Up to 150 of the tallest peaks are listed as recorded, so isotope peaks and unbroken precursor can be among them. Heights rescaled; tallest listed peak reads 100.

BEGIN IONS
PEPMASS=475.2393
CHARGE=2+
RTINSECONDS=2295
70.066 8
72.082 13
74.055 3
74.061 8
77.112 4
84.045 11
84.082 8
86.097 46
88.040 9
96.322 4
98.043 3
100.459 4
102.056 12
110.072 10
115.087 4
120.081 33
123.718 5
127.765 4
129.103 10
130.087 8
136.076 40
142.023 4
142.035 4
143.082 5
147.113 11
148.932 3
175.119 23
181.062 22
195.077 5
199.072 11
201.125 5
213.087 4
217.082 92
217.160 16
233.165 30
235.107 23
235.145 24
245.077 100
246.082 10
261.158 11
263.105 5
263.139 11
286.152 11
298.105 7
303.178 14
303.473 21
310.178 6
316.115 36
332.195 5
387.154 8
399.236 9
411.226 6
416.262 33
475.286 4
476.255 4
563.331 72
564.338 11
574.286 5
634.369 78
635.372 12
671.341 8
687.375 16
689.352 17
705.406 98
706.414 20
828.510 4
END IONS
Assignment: DEAAFLQR
Est. probability: 0.99
Precursor error: -2.6 ppm
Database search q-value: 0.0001
Protein: dynamin GTPase (Drp1, Q8IHG0)
Location: 263-270
Taxon: Drosophila melanogaster
Neutral mass: 948.464 Da
Order not shown by the fragments: D1-E2
Identified fragments: b2 at 245.077, y6 at 705.406, a2 at 217.082, y5 at 634.369, y4 at 563.331, Imm-L/I at 86.097, b3 at 316.115, Imm-F at 120.081, y3 at 416.262, internal FL-28 at 233.165, y1 at 175.119, y6 isotope at 706.414, y2 at 303.178, y5 isotope at 635.372, Imm-E at 102.056, y4 isotope at 564.338, y2-17 at 286.152, Imm-E-18 at 84.045, internal FL at 261.158, b2 isotope at 246.082, y3-17 at 399.236, a1 at 88.040, b4 at 387.154, b3-18 at 298.105, internal AA at 143.082, internal AFL at 332.195, internal AA-28 at 115.087

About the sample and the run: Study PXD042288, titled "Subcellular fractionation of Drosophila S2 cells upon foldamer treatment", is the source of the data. The sample was sourced from Drosophila melanogaster. The sample: material: cultured cells; medium: Schneider's Drosophila medium; time: 48 h. Proteins were digested with trypsin. Setup: Q Exactive HF, HCD.